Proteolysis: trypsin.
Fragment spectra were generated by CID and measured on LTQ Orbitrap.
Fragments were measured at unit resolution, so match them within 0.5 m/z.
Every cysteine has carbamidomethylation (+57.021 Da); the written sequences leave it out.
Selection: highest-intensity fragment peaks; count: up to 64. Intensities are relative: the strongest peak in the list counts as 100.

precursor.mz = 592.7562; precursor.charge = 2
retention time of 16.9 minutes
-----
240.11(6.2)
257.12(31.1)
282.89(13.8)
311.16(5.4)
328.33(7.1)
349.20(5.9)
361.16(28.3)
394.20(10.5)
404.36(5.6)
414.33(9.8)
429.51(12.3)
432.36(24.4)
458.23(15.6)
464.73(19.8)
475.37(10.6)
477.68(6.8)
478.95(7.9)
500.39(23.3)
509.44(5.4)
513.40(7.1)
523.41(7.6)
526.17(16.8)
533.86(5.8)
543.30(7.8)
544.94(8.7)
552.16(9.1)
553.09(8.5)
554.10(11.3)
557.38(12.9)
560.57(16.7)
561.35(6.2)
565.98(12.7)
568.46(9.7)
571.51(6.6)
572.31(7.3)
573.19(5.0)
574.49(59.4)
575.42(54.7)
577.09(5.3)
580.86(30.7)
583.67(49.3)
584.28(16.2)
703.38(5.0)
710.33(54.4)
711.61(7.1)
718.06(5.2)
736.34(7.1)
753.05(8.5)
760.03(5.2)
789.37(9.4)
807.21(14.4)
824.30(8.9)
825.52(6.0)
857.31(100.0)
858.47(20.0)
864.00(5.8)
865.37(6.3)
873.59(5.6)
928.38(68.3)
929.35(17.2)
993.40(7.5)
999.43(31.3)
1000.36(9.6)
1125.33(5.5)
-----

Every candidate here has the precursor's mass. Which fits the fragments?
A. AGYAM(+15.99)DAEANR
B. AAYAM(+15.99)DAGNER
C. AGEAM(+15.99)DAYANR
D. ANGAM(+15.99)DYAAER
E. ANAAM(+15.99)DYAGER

The peptide is ANAAM(+15.99)DYAGER (E). Counting the matched b and y ions gives 3 for A, 4 for B, 3 for C, 3 for D and 15 for E.

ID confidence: 99%
What each peak is:
  361.16 y3
  432.36 y4
  710.33 y6
  857.31 y7
  429.51 y7++
  928.38 y8
  464.73 y8++
  999.43 y9
  500.39 y9++
  557.38 y10++
  257.12 b3
  824.30 b8
  240.11 b3-NH3
  311.16 b4-NH3
  458.23 b5-NH3
  572.31 b6-H2O
  736.34 b7-NH3
  807.21 b8-NH3
  993.40 b10-NH3
  583.67 precursor-H2O++
  858.47 y7 13C
  929.35 y8 13C
  1000.36 y9 13C